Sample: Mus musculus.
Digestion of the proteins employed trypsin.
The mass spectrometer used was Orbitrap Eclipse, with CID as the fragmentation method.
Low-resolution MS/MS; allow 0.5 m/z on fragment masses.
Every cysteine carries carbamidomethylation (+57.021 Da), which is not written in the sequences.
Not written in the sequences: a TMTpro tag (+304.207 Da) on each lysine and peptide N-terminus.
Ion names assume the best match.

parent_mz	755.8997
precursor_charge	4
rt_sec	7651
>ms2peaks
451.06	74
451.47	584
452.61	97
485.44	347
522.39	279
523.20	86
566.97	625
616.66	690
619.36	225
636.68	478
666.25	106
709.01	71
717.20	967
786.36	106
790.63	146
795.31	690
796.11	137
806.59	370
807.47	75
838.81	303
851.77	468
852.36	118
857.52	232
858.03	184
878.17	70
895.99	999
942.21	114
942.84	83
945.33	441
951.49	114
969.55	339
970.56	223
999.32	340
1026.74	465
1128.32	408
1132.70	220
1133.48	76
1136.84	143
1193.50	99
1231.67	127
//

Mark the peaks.
- 451.47: y_1
- 522.39: y_2
- 636.68: y_3
- 795.31: y_11++
- 838.81: y_12++
- 945.33: y_14++
- 1026.74: y_15++
- 806.59: b_4
- 969.55: b_5
- 1132.70: b_6
- 1231.67: b_7
- 1136.84: b_16++
- 1193.50: b_17++
- 619.36: y_3-NH3
- 942.21: b_13-H2O++
- 452.61: y_1 M+1
- 523.20: y_2 M+1
- 807.47: b_4 M+1
- 970.56: b_5 M+1

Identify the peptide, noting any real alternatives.
LCDLYYVNSPELELEELNAK (prob. 0.99)

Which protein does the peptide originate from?
[Pyruvate dehydrogenase (acetyl-transferring)] kinase isozyme 1, mitochondrial (Pdk1, Q8BFP9), residues 237 to 256.

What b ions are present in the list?
b4, b5, b6, b7, b16 and b17.

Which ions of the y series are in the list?
y1, y2, y3, y11, y12, y14 and y15.

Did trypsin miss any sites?
The peptide contains none.